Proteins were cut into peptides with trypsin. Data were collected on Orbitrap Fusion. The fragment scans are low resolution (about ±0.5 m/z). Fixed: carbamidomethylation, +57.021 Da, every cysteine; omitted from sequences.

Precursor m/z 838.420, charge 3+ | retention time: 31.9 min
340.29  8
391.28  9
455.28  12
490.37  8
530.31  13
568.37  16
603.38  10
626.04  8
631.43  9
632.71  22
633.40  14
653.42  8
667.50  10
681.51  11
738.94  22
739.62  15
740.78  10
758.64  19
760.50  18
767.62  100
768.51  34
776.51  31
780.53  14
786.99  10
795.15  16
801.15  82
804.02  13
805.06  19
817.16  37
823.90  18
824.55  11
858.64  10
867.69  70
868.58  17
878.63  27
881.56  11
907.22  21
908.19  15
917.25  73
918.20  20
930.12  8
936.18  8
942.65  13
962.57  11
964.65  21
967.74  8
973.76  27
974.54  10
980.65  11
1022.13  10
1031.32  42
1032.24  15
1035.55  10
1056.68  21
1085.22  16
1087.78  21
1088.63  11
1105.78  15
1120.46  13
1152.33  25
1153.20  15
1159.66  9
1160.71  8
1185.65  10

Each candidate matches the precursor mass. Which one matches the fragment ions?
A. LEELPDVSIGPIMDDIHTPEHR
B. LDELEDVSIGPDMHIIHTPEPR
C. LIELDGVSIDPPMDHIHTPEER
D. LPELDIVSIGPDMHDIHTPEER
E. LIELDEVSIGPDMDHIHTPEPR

Option D. For the b and y ions, the match counts are 2 for A, 4 for B, 11 for C, 21 for D and 1 for E.

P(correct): 99%
Peak assignments: 767.62 = y13(2+), 801.15 = y21(3+), 917.25 = y16(2+), 867.69 = y15(2+) or b8, 1031.32 = y18(2+), 817.16 = b15(2+), 973.76 = y17(2+), 1152.33 = y20(2+), 738.94 = y12(2+), 1087.78 = y19(2+), 823.90 = y14(2+), 568.37 = b5, 1105.78 = b20(2+), 780.53 = b7, 530.31 = y4, 681.51 = b6, 962.57 = b9-H2O, 881.56 = y7, 980.65 = b9, 631.43 = y5, 340.29 = b3, 653.42 = a6